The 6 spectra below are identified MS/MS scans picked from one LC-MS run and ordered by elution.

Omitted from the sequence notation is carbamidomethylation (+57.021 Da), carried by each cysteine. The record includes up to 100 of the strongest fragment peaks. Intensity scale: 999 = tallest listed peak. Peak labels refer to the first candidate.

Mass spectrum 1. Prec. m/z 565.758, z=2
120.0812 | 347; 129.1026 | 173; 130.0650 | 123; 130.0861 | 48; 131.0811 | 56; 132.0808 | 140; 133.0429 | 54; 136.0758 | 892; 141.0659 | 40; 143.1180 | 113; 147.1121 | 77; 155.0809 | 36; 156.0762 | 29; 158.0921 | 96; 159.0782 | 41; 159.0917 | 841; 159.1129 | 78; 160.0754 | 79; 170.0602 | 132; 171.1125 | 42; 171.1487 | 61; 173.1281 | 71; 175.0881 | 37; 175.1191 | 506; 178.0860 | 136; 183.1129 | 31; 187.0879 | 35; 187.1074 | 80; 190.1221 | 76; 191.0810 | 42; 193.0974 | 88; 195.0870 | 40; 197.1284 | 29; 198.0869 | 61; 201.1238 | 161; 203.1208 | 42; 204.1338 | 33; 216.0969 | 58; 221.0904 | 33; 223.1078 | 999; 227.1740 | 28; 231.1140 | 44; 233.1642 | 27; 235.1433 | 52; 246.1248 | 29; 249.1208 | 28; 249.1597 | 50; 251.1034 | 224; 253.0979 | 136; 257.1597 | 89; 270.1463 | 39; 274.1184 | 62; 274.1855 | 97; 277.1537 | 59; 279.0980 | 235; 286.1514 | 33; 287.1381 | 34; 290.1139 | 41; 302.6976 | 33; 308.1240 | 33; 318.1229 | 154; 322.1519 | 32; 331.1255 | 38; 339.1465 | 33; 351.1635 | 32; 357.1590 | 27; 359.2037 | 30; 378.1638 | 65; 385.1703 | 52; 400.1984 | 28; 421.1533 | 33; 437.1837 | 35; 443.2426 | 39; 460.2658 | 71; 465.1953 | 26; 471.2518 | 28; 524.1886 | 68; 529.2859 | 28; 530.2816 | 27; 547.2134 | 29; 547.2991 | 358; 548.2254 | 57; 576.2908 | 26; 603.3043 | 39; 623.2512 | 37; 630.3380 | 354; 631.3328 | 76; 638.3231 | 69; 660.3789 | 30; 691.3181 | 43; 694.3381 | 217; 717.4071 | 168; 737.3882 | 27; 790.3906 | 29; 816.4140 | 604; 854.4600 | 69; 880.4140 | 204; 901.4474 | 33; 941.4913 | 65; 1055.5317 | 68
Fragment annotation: 175.1191 y1 | 274.1855 y2 | 460.2658 y3 | 547.2991 y4 | 694.3381 y5 | 880.4140 y6 | 251.1034 b2 | 437.1837 b3 | 158.0921 y1-NH3 | 257.1597 y2-NH3 | 443.2426 y3-NH3 | 529.2859 y4-H2O | 530.2816 y4-NH3 | 630.3380 y5-CH4SO | 816.4140 y6-CH4SO | 223.1078 a2 | 246.1248 int SW-CO | 274.1184 int SW | 421.1533 int WM(ox)S | 136.0758 Y immonium | 159.0917 W immonium
Proposed sequence: SYWM(ox)SWVR
Est. probability: 0.99
Also possible: none found
Formula: C53H71N13O13S; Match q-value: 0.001; Protein: Immunoglobulin heavy variable 3-7 (IGHV3-7, P01780); Observed mass: 1129.501 Da

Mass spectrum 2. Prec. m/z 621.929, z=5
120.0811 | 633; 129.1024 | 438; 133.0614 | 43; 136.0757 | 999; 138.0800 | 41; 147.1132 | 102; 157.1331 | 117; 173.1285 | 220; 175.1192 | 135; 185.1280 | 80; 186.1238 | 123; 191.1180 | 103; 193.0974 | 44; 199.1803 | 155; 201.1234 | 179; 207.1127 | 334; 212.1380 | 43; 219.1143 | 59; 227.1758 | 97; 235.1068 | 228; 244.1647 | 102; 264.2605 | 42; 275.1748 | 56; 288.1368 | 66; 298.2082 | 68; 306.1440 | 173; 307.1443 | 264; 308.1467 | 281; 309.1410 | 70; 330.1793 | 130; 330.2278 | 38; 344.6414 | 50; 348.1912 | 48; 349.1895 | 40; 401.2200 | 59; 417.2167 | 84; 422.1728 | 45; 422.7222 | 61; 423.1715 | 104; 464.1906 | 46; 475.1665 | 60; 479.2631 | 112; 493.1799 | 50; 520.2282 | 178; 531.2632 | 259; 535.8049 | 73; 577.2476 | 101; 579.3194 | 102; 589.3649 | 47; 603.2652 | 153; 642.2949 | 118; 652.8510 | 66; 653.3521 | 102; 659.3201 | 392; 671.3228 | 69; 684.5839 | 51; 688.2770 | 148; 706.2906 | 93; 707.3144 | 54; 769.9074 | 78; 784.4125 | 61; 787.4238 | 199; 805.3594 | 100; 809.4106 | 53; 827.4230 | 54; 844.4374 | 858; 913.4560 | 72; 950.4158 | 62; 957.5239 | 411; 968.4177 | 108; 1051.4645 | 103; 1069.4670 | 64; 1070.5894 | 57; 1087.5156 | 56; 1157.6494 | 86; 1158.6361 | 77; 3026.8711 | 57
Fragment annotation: 175.1192 y1 | 417.2167 y3 | 531.2632 y4 | 659.3201 y5 | 787.4238 y6 | 844.4374 y7 | 422.7222 y7++ | 957.5239 y8 | 479.2631 y8++ | 1070.5894 y9 | 535.8049 y9++ | 1157.6494 y10 | 579.3194 y10++ | 652.8510 y11++ | 769.9074 y13++ | 706.2906 b7 | 805.3594 b8 | 968.4177 b9 | 1069.4670 b10 | 642.2949 y5-NH3 | 827.4230 y7-NH3 | 464.1906 b5-H2O | 688.2770 b7-H2O | 344.6414 b7-H2O++ | 950.4158 b9-H2O | 1051.4645 b10-H2O | 157.1331 int AL-CO | 173.1285 int SL-CO | 185.1280 int AL | 186.1238 int GK | 191.1180 int AF-CO | 199.1803 int LL-CO | 201.1234 int SL | 207.1127 int AY-CO | 219.1143 int AF | 227.1758 int LL | 235.1068 int AY | 306.1440 int AYA | 348.1912 int LAY | 120.0811 F immonium | 136.0757 Y immonium | 653.3521 y11++ M+1
Proposed sequence: EGTHGSHVYTKALLAYAFSLLGKQNQNR at M+2
Est. probability: 0.99
Also possible: none found
Formula: C138H215N41O41; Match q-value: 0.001; Protein: Pregnancy zone protein (PZP, P20742); Observed mass: 3104.609 Da (M+2 peak)

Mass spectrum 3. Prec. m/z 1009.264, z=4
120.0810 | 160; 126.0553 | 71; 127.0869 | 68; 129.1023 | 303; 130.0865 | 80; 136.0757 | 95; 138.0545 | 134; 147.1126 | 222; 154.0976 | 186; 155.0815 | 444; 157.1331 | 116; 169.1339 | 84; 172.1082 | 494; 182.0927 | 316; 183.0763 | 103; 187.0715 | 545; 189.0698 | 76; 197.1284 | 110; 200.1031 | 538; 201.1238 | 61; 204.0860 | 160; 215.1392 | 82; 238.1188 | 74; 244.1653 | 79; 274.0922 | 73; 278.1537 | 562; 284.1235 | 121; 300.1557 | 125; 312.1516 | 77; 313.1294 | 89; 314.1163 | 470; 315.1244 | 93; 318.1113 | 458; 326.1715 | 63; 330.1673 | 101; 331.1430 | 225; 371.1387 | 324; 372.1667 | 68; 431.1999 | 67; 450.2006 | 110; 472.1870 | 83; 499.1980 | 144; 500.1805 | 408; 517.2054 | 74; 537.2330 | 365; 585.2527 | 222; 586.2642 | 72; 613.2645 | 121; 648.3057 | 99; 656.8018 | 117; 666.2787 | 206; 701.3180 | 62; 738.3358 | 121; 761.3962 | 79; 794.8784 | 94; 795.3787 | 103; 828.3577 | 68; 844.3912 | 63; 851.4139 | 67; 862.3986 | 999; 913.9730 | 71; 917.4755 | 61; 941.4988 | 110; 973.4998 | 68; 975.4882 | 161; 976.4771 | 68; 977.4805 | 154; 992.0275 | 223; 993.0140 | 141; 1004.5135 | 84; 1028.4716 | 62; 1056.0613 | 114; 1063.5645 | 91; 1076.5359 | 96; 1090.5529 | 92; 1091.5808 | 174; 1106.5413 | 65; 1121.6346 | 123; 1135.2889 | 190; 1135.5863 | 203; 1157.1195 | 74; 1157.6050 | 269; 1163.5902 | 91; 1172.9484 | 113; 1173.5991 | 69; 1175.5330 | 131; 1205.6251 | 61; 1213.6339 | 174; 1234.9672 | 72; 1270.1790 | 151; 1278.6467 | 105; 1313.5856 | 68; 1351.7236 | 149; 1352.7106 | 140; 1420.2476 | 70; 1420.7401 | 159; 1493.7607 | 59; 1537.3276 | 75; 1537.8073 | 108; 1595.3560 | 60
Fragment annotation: 147.1126 y1 | 278.1537 y2 | 450.2006 y4 | 537.2330 y5 | 666.2787 y6 | 862.3986 y8 | 975.4882 y9 | 1076.5359 y10 | 913.9730 y17++ | 992.0275 y19++ | 1056.0613 y20++ | 1091.5808 y21++ | 1157.1195 y22++ | 1213.6339 y23++ | 1270.1790 y24++ | 1351.7236 y25++ | 1420.2476 y26++ | 1493.7607 y27++ | 1537.3276 y28++ | 200.1031 b2 | 331.1430 b3 | 517.2054 b5 | 129.1023 y1-H2O | 130.0865 y1-NH3 | 844.3912 y8-H2O | 182.0927 b2-H2O | 183.0763 b2-NH3 | 313.1294 b3-H2O | 314.1163 b3-NH3 | 371.1387 b4-NH3 | 499.1980 b5-H2O | 500.1805 b5-NH3 | 613.2645 b6-NH3 | 828.3577 b8-H2O | 1028.4716 b10-H2O | 1175.5330 b11-H2O | 1313.5856 b12-NH3 | 656.8018 b12-H2O++ | 738.3358 b13-H2O++ | 794.8784 b14-H2O++ | 795.3787 b14-NH3++ | 851.4139 b15-H2O++ | 172.1082 a2 | 1004.5135 prec-NH3++++ | 169.1339 int PV-CO | 187.0715 int GE | 189.0698 int MG | 197.1284 int PV | 201.1238 int LS | 215.1392 int TL | 300.1557 int GEL | 318.1113 int MGE | 326.1715 int PVE | 330.1673 int ELS | 372.1667 int SFH | 585.2527 int PVESGD | 120.0810 F immonium | 136.0757 Y immonium | 1420.7401 y26++ M+1
Proposed sequence: QAMGELSELSFHYLIMAKGVIVRSGTHTLPVESGDMK at M+2
Est. probability: 0.99
Also possible: none found
Formula: C177H287N47O54S3; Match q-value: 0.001; Protein: Pregnancy zone protein (PZP, P20742); Observed mass: 4033.027 Da (M+2 peak)

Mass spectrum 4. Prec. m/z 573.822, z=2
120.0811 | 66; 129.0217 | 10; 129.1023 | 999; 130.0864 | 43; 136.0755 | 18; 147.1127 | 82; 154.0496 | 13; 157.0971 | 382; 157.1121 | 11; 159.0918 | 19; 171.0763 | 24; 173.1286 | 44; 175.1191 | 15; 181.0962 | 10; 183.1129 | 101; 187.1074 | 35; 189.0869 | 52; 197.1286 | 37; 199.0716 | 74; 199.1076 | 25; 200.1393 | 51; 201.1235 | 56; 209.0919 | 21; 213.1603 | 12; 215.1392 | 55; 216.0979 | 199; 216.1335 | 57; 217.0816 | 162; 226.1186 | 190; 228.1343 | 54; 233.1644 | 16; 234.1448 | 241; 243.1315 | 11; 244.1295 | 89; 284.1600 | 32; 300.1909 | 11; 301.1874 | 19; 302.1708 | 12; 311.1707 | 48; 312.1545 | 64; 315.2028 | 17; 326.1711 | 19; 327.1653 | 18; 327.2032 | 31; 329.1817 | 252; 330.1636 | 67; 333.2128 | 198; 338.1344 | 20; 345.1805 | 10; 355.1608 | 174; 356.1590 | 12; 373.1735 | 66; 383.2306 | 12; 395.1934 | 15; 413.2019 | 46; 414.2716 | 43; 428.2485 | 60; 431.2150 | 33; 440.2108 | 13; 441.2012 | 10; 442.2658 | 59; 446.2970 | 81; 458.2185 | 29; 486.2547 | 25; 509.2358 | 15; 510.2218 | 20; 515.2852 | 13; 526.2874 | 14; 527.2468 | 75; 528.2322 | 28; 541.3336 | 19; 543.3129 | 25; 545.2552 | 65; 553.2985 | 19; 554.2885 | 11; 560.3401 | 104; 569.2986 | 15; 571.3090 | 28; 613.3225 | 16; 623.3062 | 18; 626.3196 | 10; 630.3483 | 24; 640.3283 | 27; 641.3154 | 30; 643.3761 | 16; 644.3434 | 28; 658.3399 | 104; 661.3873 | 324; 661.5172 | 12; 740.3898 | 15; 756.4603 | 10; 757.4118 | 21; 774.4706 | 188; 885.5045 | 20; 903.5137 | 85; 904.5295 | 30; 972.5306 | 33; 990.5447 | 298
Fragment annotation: 147.1127 y1 | 234.1448 y2 | 333.2128 y3 | 446.2970 y4 | 560.3401 y5 | 661.3873 y6 | 774.4706 y7 | 903.5137 y8 | 990.5447 y9 | 157.0971 b1 | 244.1295 b2 | 373.1735 b3 | 486.2547 b4 | 130.0864 y1-NH3 | 315.2028 y3-H2O | 543.3129 y5-NH3 | 643.3761 y6-H2O | 756.4603 y7-H2O | 885.5045 y8-H2O | 972.5306 y9-H2O | 226.1186 b2-H2O | 355.1608 b3-H2O | 129.1023 a1 | 216.1335 a2 | 345.1805 a3 | 187.1074 int VS | 189.0869 int SE-CO | 197.1286 int IT-H2O | 199.0716 int SE-H2O | 200.1393 int NI-CO | 213.1603 int IV | 215.1392 int IT | 216.0979 int TN | 217.0816 int SE | 228.1343 int NI | 243.1315 int EI | 300.1909 int IVS | 311.1707 int ITN-H2O | 312.1545 int SEI-H2O | 327.2032 int NIV | 329.1817 int ITN | 330.1636 int SEI | 428.2485 int TNIV | 431.2150 int SEIT | 442.2658 int ITNI
Proposed sequence: (carb)-ISEITNIVSK
Est. probability: 0.90
Also possible: none found
Formula: C49H87N13O18; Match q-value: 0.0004; Protein: Pregnancy zone protein (PZP, P20742); Observed mass: 1145.629 Da

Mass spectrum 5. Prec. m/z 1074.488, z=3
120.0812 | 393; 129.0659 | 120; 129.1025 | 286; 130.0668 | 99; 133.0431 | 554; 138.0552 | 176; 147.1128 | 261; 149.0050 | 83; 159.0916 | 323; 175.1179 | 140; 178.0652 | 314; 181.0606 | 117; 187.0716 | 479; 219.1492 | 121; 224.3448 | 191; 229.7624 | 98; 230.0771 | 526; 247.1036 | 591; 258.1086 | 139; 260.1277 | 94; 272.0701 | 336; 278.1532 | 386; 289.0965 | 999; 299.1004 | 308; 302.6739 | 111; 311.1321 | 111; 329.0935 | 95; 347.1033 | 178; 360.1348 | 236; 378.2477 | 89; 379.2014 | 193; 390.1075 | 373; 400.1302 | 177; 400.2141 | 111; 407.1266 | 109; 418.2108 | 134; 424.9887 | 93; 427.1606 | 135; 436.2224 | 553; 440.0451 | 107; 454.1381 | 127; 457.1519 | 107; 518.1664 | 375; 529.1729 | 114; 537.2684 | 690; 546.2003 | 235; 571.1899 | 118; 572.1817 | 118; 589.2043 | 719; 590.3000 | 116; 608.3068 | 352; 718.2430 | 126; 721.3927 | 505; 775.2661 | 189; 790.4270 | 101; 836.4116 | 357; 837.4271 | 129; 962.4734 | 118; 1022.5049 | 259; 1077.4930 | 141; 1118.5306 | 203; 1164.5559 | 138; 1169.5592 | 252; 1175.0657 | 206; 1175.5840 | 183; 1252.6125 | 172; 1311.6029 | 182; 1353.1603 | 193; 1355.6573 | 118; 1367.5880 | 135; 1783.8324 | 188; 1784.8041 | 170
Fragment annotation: 147.1128 y1 | 278.1532 y2 | 379.2014 y3 | 436.2224 y4 | 537.2684 y5 | 608.3068 y6 | 721.3927 y7 | 836.4116 y8 | 1022.5049 y9 | 1169.5592 y10 | 1355.6573 y11 | 1252.6125 y21++ | 230.0771 b2 | 390.1075 b3 | 518.1664 b4 | 589.2043 b5 | 718.2430 b6 | 775.2661 b7 | 129.1025 y1-H2O | 418.2108 y4-H2O | 590.3000 y6-H2O | 571.1899 b5-H2O | 572.1817 b5-NH3 | 187.0716 int EG | 258.1086 int AEG | 289.0965 int CQ | 360.1348 int CQA | 120.0812 F immonium | 133.0431 C(cam) immonium | 159.0916 W immonium
Proposed sequence: (carb)-GECQAEGVLFFQGDREWFWDLATGTMK
Est. probability: 0.90
Also possible: none found
Formula: C144H205N37O44S2; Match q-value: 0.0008; Protein: Hemopexin (HPX, P02790); Observed mass: 3220.442 Da

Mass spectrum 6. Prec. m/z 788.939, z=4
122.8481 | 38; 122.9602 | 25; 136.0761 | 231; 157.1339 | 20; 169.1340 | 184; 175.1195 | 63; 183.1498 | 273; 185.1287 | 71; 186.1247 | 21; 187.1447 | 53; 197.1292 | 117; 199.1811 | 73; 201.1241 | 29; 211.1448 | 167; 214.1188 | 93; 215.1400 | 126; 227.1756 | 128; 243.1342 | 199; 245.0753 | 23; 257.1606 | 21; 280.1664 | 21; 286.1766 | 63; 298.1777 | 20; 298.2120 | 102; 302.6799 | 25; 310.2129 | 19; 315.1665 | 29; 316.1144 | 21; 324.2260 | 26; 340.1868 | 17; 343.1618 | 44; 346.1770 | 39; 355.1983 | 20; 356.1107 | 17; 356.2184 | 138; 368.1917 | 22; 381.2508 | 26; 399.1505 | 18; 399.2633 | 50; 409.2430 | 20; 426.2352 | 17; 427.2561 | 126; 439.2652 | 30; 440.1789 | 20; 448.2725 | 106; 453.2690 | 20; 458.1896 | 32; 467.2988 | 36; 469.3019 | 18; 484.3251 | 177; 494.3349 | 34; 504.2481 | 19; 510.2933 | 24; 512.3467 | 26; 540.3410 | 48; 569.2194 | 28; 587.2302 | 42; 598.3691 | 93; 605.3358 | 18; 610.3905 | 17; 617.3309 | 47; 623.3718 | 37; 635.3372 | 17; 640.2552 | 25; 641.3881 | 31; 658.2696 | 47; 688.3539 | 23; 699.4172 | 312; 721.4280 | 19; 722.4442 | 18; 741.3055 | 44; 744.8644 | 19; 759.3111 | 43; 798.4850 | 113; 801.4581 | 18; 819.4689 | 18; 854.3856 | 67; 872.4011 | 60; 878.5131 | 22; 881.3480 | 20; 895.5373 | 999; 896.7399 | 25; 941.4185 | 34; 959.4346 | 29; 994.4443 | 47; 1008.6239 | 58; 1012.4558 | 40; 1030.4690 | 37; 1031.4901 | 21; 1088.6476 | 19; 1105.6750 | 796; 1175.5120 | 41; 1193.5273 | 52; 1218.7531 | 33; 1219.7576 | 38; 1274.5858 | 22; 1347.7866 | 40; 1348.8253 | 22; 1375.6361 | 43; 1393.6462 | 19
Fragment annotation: 175.1195 y1 | 484.3251 y4 | 598.3691 y5 | 699.4172 y6 | 798.4850 y7 | 895.5373 y8 | 448.2725 y8++ | 1008.6239 y9 | 1105.6750 y10 | 1218.7531 y11 | 214.1188 b3 | 343.1618 b4 | 458.1896 b5 | 587.2302 b6 | 658.2696 b7 | 759.3111 b8 | 872.4011 b9 | 959.4346 b10 | 1030.4690 b11 | 1193.5273 b12 | 1393.6462 b14 | 257.1606 y2-NH3 | 467.2988 y4-NH3 | 878.5131 y8-NH3 | 439.2652 y8-H2O++ | 1088.6476 y10-NH3 | 440.1789 b5-H2O | 569.2194 b6-H2O | 640.2552 b7-H2O | 741.3055 b8-H2O | 854.3856 b9-H2O | 941.4185 b10-H2O | 1012.4558 b11-H2O | 1274.5858 b13-H2O | 1375.6361 b14-H2O | 186.1247 a3 | 315.1665 a4 | 157.1339 int IA-CO | 169.1340 int PV-CO | 183.1498 int IP-CO | 185.1287 int IA | 187.1447 int TL-CO | 197.1292 int PV | 199.1811 int LL-CO | 201.1241 int LS | 211.1448 int IP | 215.1400 int TL | 227.1756 int LL | 243.1342 int LE | 245.0753 int ED | 280.1664 int PVT-H2O | 286.1766 int ATL | 298.1777 int PVT | 298.2120 int IAL | 310.2129 int LPV | 316.1144 int DEA | 324.2260 int IPL | 340.1868 int EIP | 356.2184 int LLE | 399.2633 int TIAL | 426.2352 int TNPI | 427.2561 int ALLE | 453.2690 int LEIP | 469.3019 int LLEI | 136.0761 Y immonium | 1219.7576 y11 M+1
Proposed sequence: GGVEDEATLSAYVTIALLEIPLPVTNPIVR at M+2
Est. probability: 0.99
Also possible: none found
Formula: C143H236N34O45; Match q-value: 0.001; Protein: Pregnancy zone protein (PZP, P20742); Observed mass: 3151.727 Da (M+2 peak)

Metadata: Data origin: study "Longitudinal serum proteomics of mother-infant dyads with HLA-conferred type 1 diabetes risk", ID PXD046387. Organism(s): Homo sapiens. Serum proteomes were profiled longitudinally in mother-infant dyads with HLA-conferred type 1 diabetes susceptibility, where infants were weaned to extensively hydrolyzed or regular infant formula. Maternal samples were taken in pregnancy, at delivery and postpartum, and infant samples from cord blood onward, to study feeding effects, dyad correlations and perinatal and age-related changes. Experimental condition: material: serum; clinical group: HLA-conferred type 1 diabetes risk; time: time of delivery. Protein digestion was performed with trypsin. Mass spectrometer Q Exactive HF, fragmentation HCD.